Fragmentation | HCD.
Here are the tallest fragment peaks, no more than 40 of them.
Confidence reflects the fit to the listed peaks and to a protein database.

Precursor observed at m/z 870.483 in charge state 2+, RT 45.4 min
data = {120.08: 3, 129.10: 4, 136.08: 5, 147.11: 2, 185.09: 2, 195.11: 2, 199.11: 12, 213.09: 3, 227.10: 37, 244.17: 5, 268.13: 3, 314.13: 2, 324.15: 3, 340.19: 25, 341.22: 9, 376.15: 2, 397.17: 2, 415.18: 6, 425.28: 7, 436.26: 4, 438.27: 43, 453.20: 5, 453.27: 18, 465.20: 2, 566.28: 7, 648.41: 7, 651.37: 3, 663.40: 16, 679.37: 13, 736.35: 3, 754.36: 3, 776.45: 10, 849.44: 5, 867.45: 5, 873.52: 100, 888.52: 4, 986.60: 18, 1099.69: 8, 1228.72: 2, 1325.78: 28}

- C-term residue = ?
  That is lysine (K).

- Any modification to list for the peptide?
  Negative.

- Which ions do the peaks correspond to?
  y1-H2O+: 129.10
y1+: 147.11
int. SP: 185.09
int. PP: 195.11
int. PE-CO: 199.11
int. PE: 227.10
y2+: 244.17
b3-H2O+: 268.13
int. SPE: 314.13
int. PEP: 324.15
int. PEL: 340.19
y3+: 341.22
b4-H2O+: 397.17
b4+: 415.18
int. PGAPL: 436.26
y4+: 438.27
int. PEPE: 453.20
int. PELL: 453.27
int. PEPEL: 566.28
y6+: 648.41
y13++: 663.40
int. PEPELL: 679.37
b7-H2O+: 736.35
b7+: 754.36
y15++: 776.45
b8-H2O+: 849.44
b8+: 867.45
y9+: 873.52
y10+: 986.60
y11+: 1099.69
y12+: 1228.72
y13+: 1325.78

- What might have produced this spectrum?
  TSPEPELLPGAPLPPPK (0.99)

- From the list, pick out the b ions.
  b4, b7 and b8.